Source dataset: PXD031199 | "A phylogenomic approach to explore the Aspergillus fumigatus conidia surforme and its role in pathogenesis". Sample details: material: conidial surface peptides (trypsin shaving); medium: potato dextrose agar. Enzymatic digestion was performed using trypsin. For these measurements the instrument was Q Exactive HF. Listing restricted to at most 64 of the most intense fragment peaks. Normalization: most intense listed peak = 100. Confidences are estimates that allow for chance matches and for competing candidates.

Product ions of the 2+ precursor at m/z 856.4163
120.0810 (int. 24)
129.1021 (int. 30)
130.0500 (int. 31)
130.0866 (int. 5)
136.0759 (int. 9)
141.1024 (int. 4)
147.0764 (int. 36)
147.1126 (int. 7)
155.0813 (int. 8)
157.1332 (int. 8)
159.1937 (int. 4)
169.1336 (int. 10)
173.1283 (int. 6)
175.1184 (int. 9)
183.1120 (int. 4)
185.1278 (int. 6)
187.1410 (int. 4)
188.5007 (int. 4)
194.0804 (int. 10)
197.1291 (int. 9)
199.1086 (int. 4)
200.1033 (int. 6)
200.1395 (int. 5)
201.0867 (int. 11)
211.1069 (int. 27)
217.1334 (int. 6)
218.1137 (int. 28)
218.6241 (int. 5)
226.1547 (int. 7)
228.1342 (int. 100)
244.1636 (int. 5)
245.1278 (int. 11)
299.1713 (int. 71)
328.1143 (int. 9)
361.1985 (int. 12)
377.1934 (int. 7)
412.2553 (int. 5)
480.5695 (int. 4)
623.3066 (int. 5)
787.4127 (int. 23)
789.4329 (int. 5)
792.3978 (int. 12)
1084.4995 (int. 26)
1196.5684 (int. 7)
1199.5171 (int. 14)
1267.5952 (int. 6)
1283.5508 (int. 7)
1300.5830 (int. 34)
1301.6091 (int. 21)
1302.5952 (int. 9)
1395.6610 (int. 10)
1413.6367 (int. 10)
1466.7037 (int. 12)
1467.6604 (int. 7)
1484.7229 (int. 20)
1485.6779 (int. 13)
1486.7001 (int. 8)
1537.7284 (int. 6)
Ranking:
  VQAITDYEREFAAAQ | 99%
Mods: none
Monoisotopic mass: 1710.8213 Da
Intensity explained: 60%
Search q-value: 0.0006
Precursor neutral mass: 1710.818 Da
Fragment matches: 228.1342 -> b2+; 299.1713 -> b3+; 147.0764 -> y1+; 1300.5830 -> y11+; 130.0500 -> y1-NH3+; 218.1137 -> y2+; 211.1069 -> b2-NH3+; 1084.4995 -> y9+; 120.0810 -> imm F; 1199.5171 -> y10+; 1466.7037 -> y13-H2O+; 792.3978 -> y7+; 201.0867 -> y2-NH3+; 1395.6610 -> y12-H2O+; 136.0759 -> imm Y; 157.1332 -> internal AI-CO; 1283.5508 -> y11-NH3+; 1467.6604 -> y13-NH3+; 200.1033 -> y2-H2O+; 185.1278 -> internal AI; 200.1395 -> a2+; 412.2553 -> b4+